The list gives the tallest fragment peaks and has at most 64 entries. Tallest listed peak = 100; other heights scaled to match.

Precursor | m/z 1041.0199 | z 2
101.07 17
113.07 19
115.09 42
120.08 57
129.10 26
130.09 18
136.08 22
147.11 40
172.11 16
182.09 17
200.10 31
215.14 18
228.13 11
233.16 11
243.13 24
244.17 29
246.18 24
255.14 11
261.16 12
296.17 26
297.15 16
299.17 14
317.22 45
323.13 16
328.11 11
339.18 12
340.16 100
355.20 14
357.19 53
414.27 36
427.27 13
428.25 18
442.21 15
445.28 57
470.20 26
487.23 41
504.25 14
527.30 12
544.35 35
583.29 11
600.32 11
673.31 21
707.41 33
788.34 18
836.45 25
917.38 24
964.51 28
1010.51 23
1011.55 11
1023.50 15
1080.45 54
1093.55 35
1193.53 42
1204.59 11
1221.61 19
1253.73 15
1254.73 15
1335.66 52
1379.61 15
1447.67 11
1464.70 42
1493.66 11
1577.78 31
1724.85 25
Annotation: 147.11 (y1), 246.18 (y2), 317.22 (y3), 445.28 (y4), 544.35 (y5), 707.41 (y6), 836.45 (y7), 964.51 (y8), 1093.55 (y9), 1221.61 (y10), 1335.66 (y11), 1464.70 (y12), 1577.78 (y13), 1724.85 (y14), 357.19 (b3), 504.25 (b4), 129.10 (y1-H2O), 130.09 (y1-NH3), 427.27 (y4-H2O), 428.25 (y4-NH3), 1204.59 (y10-NH3), 1447.67 (y12-NH3), 339.18 (b3-H2O), 340.16 (b3-NH3), 487.23 (b4-NH3), 172.11 (internal QA-CO), 200.10 (internal QA), 215.14 (internal LE-CO), 228.13 (internal VQ), 233.16 (internal FL-CO), 243.13 (internal LE), 261.16 (internal FL), 299.17 (internal VQA), 101.07 (immonium Q), 120.08 (immonium F), 136.08 (immonium Y)
Possible peptides:
* EARFLENQEQEYVQAVK - 0.99
PTMs: none; Share of listed intensity explained: 64%; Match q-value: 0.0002; Protein: Annexin (Anxa1, Q3U5N9); Protein positions: 10-26; Organism: Mus musculus; Measured neutral mass: 2080.025 Da

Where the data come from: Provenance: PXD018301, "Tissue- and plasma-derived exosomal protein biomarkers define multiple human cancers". Organisms in this study: Homo sapiens and Mus musculus. The sample: strain: 4T1 (breast cancer cell line); material: exosomes from cell culture supernatant; extract: sequential ultracentrifugation, tryptic digest. The proteins underwent trypsin digestion. Acquired with HCD fragmentation.